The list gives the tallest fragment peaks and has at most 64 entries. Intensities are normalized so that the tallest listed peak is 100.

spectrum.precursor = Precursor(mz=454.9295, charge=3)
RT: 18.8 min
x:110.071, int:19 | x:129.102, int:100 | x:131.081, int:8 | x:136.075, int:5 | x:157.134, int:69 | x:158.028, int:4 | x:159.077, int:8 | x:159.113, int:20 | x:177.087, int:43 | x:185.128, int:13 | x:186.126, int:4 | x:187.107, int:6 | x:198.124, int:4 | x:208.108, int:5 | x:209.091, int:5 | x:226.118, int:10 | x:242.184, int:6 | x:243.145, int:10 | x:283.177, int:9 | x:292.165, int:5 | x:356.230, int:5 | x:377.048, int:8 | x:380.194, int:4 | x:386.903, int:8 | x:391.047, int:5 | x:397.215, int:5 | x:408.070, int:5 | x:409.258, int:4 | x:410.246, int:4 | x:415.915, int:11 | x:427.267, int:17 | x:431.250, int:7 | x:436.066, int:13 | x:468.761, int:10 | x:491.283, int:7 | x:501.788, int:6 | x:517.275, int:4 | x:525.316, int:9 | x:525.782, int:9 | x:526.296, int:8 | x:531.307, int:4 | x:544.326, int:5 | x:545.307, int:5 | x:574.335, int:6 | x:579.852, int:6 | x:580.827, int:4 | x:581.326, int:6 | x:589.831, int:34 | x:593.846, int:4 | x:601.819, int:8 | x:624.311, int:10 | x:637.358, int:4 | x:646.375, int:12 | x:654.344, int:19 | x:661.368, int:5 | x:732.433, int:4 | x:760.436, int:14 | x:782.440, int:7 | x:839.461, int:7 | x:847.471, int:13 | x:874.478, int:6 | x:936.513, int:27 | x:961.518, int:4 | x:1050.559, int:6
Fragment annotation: 177.087 (y2+ +SA), 491.283 (y5+ +KSV), 654.344 (y6+ +Y), 782.440 (y7+ +K), 839.461 (y8+ +G), 936.513 (y9+ +P), 468.761 (y9++), 1050.559 (y10+ +N), 525.782 (y10++), 589.831 (y11++ +K), 646.375 (y12++ +L), 431.250 (y12+++), 185.128 (b2+ +AL), 427.267 (b4+ +KN), 593.846 (b11++), 159.077 (y2-H2O+), 517.275 (y10-NH3++), 580.827 (y11-H2O++), 409.258 (b4-H2O+), 157.134 (a2+), 159.113 (int(SV-CO)), 186.126 (int(GK)), 187.107 (int(SV)), 242.184 (int(LK)), 243.145 (int(KN)), 283.177 (int(PGK)), 292.165 (int(KY)), 356.230 (int(LKN)), 574.335 (int(PGKYK)), 661.368 (int(PGKYKS)), 136.075 (immonium Y)
Likeliest peptide: ALKNPGKYKSVSA (prob. 0.99)
Mods: none
Formula: C61H103N17O18
Intensity explained: 54%
Protein match: S-formylglutathione hydrolase (ESD, P10768)
Species: Homo sapiens
Residues whose order the peaks leave open: K9-V11, S12-A13

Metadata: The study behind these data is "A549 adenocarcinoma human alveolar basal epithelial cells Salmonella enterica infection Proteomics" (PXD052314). The study's record names Escherichia coli and Homo sapiens. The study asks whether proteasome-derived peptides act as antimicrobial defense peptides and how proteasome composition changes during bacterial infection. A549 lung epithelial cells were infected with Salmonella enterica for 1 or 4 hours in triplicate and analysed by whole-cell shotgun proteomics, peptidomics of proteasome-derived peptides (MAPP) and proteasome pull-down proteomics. Sample conditions: strain: A549; material: cells. Data were acquired on peptides that had not been treated with a protease. Mass spectrometer: Orbitrap Exploris 480. Fragmentation method: HCD.